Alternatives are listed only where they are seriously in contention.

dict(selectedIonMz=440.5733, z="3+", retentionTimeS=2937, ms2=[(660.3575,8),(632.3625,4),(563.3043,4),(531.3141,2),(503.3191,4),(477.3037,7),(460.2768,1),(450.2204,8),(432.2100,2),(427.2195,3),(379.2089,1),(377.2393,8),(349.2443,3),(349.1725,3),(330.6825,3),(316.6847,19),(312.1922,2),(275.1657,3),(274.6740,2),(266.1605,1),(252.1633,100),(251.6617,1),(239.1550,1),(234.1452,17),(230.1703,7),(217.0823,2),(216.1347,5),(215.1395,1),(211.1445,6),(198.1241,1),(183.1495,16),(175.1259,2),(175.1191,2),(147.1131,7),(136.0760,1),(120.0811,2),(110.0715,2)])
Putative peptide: (+229.16)-FPGERSNQR
Match confidence: strong
Modifications: a TMT 6/10/11-plex tag on the N-terminus; Monoisotopic mass: 1318.6945 Da; Error: +2.7 ppm; Bonds covered: 4 of 8; Protein match: Protein phosphatase PTC7 homolog fig (fig, Q9VAH4); Protein positions: 58-66; Taxon: Drosophila melanogaster; Precursor neutral mass: 1318.698 Da; Order not shown by the fragments: P2-G3, R5-Q8
Labelled peaks: 120.0811 is Imm-F, 175.1191 is y1, 230.1703 is intact tag, 330.6825 is y5 2+, 349.2443 is a1, 377.2393 is b1, 503.3191 is a3, 531.3141 is b3, 632.3625 is a4, 660.3575 is b4

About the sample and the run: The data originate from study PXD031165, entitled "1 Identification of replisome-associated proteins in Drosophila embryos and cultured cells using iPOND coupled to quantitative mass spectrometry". The specimen is from Drosophila melanogaster. Sample conditions: extract: iPOND streptavidin pull-down of EdU-labelled nascent chromatin; multiplexed conditions: EdU pulse and thymidine chase replicates. Proteins were proteolysed with trypsin. The fragments were produced by HCD.